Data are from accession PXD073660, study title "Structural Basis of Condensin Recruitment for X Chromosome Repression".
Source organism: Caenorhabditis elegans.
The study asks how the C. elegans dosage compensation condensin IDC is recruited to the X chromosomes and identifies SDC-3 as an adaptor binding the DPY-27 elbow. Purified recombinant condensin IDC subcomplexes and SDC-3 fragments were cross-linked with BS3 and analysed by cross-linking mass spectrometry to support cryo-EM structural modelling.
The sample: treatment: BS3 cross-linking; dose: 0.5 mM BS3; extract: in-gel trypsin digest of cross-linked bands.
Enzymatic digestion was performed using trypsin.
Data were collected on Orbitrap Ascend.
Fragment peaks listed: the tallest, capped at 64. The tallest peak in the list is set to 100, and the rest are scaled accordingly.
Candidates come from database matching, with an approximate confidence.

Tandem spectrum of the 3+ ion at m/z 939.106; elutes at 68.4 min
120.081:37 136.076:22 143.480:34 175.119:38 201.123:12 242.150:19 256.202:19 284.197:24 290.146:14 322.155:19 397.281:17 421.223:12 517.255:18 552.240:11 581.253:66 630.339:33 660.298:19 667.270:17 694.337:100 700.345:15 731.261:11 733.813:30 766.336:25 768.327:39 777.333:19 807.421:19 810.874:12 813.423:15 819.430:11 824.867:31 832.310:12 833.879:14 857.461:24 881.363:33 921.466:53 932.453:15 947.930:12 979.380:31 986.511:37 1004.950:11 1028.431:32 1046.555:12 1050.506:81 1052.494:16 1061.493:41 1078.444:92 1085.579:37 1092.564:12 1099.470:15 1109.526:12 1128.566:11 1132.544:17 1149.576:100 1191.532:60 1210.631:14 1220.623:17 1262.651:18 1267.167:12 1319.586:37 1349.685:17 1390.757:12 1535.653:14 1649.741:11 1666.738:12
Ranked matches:
* ADYEDHTFVLQM[Oxidation]SIVENIIC[Carbamidomethyl]VM[Oxidation]R - confident
Mods: oxidation on M12, carbamidomethylation on C20 and oxidation on M22; Elemental formula: C121H191N31O40S3; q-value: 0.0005; Protein: Condensin complex subunit capg-1 (capg-1, G5EFJ4); Position in protein: 561-583; Measured neutral mass: 2814.296 Da; Residues the ladder does not order: A1-H6
Peaks accounted for:
120.081 37 imm F
136.076 22 imm Y
143.480 34 ?
175.119 38 y1+
201.123 12 int. SI
242.150 19 int. LQ
256.202 19 ?
284.197 24 ?
290.146 14 ?
322.155 19 y2+
397.281 17 ?
421.223 12 y3+
517.255 18 y4-CH4SO+
552.240 11 ?
581.253 66 y4+
630.339 33 y5-CH4SO+
660.298 19 b11++
667.270 17 ?
694.337 100 y5+
700.345 15 ?
731.261 11 b6+
733.813 30 b12++
766.336 25 ?
768.327 39 b13-H2O++
777.333 19 b13++
807.421 19 y6+
810.874 12 ?
813.423 15 ?
819.430 11 ?
824.867 31 b14-H2O++
832.310 12 b7+
833.879 14 b14++
857.461 24 y7-CH4SO+
881.363 33 ?
921.466 53 y7+
932.453 15 ?
947.930 12 b16++
979.380 31 b8+
986.511 37 y8-CH4SO+
1004.950 11 b17++
1028.431 32 ?
1046.555 12 ?
1050.506 81 y8+
1052.494 16 b18-H2O++
1061.493 41 b18++
1078.444 92 b9+
1085.579 37 y9-CH4SO+
1092.564 12 ?
1099.470 15 ?
1109.526 12 b19-NH3++
1128.566 11 ?
1132.544 17 y9-NH3+
1149.576 100 y9+
1191.532 60 b10+
1210.631 14 ?
1220.623 17 ?
1262.651 18 y10+
1267.167 12 ?
1319.586 37 b11+
1349.685 17 y11+
1390.757 12 ?
1535.653 14 b13-H2O+
1649.741 11 ?
1666.738 12 b14+